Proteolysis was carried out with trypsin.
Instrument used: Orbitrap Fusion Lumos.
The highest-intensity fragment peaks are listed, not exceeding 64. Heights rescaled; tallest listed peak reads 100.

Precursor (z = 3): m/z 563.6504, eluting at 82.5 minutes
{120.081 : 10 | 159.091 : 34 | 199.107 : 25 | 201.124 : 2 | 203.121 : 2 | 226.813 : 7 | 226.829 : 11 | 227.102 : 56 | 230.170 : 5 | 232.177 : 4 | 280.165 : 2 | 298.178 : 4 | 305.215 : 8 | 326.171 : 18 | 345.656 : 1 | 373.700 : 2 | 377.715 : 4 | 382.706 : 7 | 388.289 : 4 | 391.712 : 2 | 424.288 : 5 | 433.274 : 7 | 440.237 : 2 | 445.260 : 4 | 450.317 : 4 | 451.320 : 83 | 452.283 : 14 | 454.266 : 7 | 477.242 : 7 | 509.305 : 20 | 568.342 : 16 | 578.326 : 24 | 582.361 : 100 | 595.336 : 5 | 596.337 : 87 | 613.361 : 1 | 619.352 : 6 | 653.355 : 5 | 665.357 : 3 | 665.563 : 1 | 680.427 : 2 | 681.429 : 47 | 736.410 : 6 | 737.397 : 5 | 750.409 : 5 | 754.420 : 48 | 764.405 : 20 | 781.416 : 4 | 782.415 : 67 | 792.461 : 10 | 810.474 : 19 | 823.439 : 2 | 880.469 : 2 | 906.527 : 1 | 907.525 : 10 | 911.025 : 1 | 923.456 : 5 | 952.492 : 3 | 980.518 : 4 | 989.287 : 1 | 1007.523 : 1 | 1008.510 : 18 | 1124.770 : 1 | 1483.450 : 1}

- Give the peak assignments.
  F immonium 120.08, W immonium 159.09, PE-CO internal 199.11, PE internal 227.10, tag ion 305.22, PEV internal 326.17, a(1) 424.29, y(5)-H2O++ 445.26, y(1) 451.32, b(1) 452.28, y(5)++ 454.27, b(2) 509.31, a(3) 568.34, b(3)-H2O 578.33, y(2) 582.36, b(3) 596.34, y(3) 681.43, a(4) 754.42, b(4)-H2O 764.41, b(4) 782.42, y(4)-H2O 792.46, y(4) 810.47, y(5) 907.53, a(6) 980.52, b(6) 1008.51

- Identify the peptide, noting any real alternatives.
  (tmtpro)-FGSWPEVMK(tmtpro) 0.99
Apparently also in the isolation window: (tmtpro)-QWFGEFISQSR (3+, m/z 563.63): y(4) 477.24, b(2) 619.35, y(6) 737.40, b(4) 823.44, y(8) 923.46, b(5) 952.49